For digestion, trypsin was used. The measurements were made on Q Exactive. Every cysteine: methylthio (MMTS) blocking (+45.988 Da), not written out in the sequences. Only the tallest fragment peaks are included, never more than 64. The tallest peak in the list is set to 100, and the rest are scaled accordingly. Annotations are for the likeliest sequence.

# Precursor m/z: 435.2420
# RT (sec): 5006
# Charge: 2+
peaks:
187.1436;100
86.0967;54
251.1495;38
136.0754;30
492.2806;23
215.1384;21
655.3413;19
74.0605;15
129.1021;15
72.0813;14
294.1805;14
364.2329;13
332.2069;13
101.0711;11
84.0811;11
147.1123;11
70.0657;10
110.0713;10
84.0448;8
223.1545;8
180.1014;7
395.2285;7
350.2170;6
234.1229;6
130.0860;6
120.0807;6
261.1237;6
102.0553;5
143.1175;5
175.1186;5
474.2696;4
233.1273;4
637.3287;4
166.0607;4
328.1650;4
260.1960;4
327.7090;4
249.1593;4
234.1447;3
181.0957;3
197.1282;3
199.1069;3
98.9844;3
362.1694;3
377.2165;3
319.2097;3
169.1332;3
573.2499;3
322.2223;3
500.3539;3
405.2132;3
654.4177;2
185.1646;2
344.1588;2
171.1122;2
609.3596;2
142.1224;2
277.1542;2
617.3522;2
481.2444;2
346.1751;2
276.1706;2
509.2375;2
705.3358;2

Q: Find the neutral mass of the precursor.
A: 868.469 Da; that is (m/z − 1.00728) times 2.

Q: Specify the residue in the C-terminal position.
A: Lysine, written K.

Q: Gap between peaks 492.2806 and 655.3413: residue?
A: Observed 163.0607, residue mass 163.0633, matched to tyrosine (Y).

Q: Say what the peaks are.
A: {"147.11": "y1 +K", "294.18": "y2 +F", "395.23": "y3 +T", "492.28": "y4 +P", "655.34": "y5 +Y", "215.14": "b2 +TL", "129.10": "y1-H2O", "130.09": "y1-NH3", "276.17": "y2-H2O", "277.15": "y2-NH3", "377.22": "y3-H2O", "474.27": "y4-H2O", "637.33": "y5-H2O", "197.13": "b2-H2O", "74.06": "a1", "187.14": "a2", "171.11": "int PT-CO", "181.10": "int PT-H2O", "199.11": "int PT", "233.13": "int YP-CO", "261.12": "int YP", "328.17": "int PTF-H2O", "344.16": "int YPT-H2O", "346.18": "int PTF", "362.17": "int YPT", "509.24": "int YPTF", "70.07": "imm P", "84.08": "imm K-NH3", "86.10": "imm L/I", "120.08": "imm F", "136.08": "imm Y"}

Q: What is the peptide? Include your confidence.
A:
  TLYPTFK: 99%

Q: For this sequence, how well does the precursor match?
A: A theoretical m/z of 435.2420 puts the error at 0.0 ppm.

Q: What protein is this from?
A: Casein kinase II subunit alpha' (CKA2, P19454), residues 134 to 140.

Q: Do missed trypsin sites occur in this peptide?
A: Missed sites: 0.